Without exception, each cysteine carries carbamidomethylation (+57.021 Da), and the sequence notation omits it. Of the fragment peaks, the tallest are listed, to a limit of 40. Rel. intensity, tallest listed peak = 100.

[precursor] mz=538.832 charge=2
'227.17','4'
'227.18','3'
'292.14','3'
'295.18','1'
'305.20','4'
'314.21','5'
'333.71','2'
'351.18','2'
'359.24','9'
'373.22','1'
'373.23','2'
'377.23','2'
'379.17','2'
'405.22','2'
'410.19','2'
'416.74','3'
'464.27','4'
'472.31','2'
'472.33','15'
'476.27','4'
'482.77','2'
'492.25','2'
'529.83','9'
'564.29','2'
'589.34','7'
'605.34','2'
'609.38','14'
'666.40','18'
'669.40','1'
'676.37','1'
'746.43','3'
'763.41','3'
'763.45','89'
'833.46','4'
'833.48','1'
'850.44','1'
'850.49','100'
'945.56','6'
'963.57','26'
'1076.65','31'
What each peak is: 359.24: y3; 472.33: y4; 609.38: y5; 305.20: y5²⁺; 666.40: y6; 333.71: y6²⁺; 763.45: y7; 850.49: y8; 963.57: y9; 227.17: b2; 314.21: b3; 605.34: b6; 746.43: y7-NH3; 833.46: y8-NH3; 416.74: y8-H2O²⁺; 945.56: y9-H2O; 529.83: prec-H2O²⁺; 1076.65: prec; 379.17: internal-SPGH; 405.22: internal-PGHI; 589.34: internal-PGHIAI
Possible peptides:
* ILSPGHIAIR - 99%
Molecular formula: C49H85N15O12; Theoretical neutral mass: 1075.6502 Da; Bonds covered: 7 of 9; Precursor neutral mass: 1075.649 Da; Residues the ladder does not order: A8-R10

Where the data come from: Source organism: Akkermansia muciniphila ATCC BAA-835. The sample: strain: ATCC BAA-835; treatment: monoculture; medium: BHI base medium; material: cell pellet; time: 24 h. Proteins were digested with trypsin. Acquisition instrument: timsTOF Pro.